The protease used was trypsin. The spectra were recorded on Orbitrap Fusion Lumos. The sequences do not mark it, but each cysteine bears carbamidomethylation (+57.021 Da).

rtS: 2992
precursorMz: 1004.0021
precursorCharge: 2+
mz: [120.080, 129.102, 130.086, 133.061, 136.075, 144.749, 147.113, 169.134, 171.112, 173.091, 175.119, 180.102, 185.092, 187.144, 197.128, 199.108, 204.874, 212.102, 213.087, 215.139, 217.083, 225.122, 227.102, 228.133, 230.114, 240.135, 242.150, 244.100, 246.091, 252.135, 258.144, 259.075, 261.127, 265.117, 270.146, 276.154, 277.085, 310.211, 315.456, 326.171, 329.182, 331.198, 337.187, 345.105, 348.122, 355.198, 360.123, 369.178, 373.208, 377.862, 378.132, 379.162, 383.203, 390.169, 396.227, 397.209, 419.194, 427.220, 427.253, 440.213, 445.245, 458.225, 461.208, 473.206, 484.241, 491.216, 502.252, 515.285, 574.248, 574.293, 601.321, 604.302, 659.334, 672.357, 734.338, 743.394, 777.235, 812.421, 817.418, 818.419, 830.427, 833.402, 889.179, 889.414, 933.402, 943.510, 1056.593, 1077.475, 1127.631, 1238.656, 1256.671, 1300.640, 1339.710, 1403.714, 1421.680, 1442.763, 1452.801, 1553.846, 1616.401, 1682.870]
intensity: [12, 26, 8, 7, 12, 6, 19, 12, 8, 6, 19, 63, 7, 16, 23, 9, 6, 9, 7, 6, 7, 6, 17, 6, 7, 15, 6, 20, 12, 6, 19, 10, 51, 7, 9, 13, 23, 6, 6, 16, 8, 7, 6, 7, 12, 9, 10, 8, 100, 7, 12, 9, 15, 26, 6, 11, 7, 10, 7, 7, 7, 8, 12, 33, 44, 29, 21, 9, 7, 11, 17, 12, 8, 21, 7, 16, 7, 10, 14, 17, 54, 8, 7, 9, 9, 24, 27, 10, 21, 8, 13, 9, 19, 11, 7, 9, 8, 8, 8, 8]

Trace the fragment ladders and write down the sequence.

The precursor sits at m/z 1004.0021 with charge 2+, so the neutral mass is 2005.990 Da.

y ladder from the C-terminus, baseline water + proton = 19.018:
y1 147.113: +128.095 = K
y2 276.154: +129.041 = E
y3 373.208: +97.054 = P
y4 502.252: +129.044 = E
y5 601.321: +99.069 = V
y6 672.357: +71.036 = A
y7 743.394: +71.037 = A
y8 830.427: +87.033 = S
y9 943.510: +113.083 = L/I
y10 1056.593: +113.083 = L/I
y11 1127.631: +71.038 = A
y12 1256.671: +129.040 = E
y13 1403.714: +147.043 = M(+15.99)
Spacing between the final y ion and MH+: 603.28 = a gap of unknown composition

b-ion ladder, read starting at the N-terminus, from a single proton (1.007):
b2 261.127: +260.120 = a gap, perhaps L/I + M(+15.99), or P + Y
b3 390.169: +129.042 = E
b4 491.216: +101.047 = T
b5 604.302: +113.086 = L/I

These singly charged ions give only part of the sequence: [260.120]ETLM[+15.9949]EALLSAAVEPEK. Leu and Ile weigh the same, so both are written L.

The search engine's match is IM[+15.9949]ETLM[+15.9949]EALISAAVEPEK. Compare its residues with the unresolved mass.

260.120 Da is IM[+15.9949], whose residues add up to 260.119.
The whole peptide comes to 2005.995 Da, against 2005.990 measured.

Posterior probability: 0.99
Fragment annotation: 129.102 -> y1-H2O+ | 130.086 -> y1-NH3+ | 147.113 -> y1+ | 171.112 -> AV internal | 187.144 -> TL-CO internal | 197.128 -> b2-CH4SO+ | 199.108 -> EP-CO internal | 212.102 -> SAA-H2O internal | 215.139 -> TL internal | 227.102 -> EP internal | 230.114 -> SAA internal | 242.150 -> AAV internal | 258.144 -> y2-H2O+ | 259.075 -> M[+15.9949]E-H2O internal | 261.127 -> b2+ | 276.154 -> y2+ | 277.085 -> M[+15.9949]E internal | 326.171 -> b3-CH4SO+ | 348.122 -> M[+15.9949]EA internal | 355.198 -> y3-H2O+ | 360.123 -> M[+15.9949]ET-H2O internal | 373.208 -> y3+ | 378.132 -> M[+15.9949]ET internal | 390.169 -> b3+ | 397.209 -> AVEP internal | 427.220 -> b4-CH4SO+ | 427.253 -> EALI internal | 461.208 -> LM[+15.9949]EA internal | 473.206 -> b4-H2O+ | 484.241 -> y4-H2O+ | 491.216 -> b4+ | 502.252 -> y4+ | 601.321 -> y5+ | 604.302 -> b5+ | 672.357 -> y6+ | 743.394 -> y7+ | 812.421 -> y8-H2O+ | 830.427 -> y8+ | 933.402 -> b8-H2O+ | 943.510 -> y9+ | 1056.593 -> y10+ | 1127.631 -> y11+ | 1238.656 -> y12-H2O+ | 1256.671 -> y12+ | 1339.710 -> y13-CH4SO+ | 1403.714 -> y13+ | 1452.801 -> y14-CH4SO+ | 1553.846 -> y15-CH4SO+
Likely also present: KEAEEFVEDIKDAASDVL (2+, m/z 1004.49): 329.182 -> b3+ | 458.225 -> b4+ | 734.338 -> b6+ | 833.402 -> b7+ | 1077.475 -> b9+